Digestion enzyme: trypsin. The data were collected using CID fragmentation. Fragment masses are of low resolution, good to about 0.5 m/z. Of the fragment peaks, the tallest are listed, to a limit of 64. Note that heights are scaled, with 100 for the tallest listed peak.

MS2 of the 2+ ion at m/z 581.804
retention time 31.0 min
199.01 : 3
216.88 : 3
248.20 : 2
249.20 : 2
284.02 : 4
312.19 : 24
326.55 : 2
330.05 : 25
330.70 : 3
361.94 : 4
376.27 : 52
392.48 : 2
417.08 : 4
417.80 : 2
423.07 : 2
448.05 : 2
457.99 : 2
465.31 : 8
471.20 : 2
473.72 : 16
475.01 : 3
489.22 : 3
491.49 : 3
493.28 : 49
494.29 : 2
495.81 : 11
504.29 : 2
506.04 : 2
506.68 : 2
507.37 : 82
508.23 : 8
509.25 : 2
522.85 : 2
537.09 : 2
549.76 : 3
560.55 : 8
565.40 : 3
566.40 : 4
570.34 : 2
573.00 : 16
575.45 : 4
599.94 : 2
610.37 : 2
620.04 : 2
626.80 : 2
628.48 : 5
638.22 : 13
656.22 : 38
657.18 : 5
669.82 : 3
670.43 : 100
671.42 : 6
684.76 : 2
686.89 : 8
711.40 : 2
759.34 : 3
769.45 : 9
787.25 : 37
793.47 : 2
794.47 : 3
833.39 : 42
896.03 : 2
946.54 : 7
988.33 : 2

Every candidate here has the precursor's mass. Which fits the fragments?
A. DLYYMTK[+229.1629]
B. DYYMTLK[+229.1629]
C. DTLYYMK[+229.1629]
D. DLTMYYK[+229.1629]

Answer: C

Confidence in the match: almost certain
Explained peaks:
b2-H2O: 199.01
b3-H2O: 312.19
b3: 330.05
y1: 376.27
a4 or y5-NH3^2: 465.31
y5^2: 473.72
y2-H2O: 489.22
b4: 493.28
b4 M+1: 494.29
y2: 507.37
y2 M+1: 508.23
parent-H2O^2: 573.00
b5-H2O: 638.22
b5: 656.22
b5 M+1: 657.18
y3: 670.43
y3 M+1: 671.42
a6: 759.34
b6-H2O: 769.45
b6: 787.25
y4: 833.39
y5: 946.54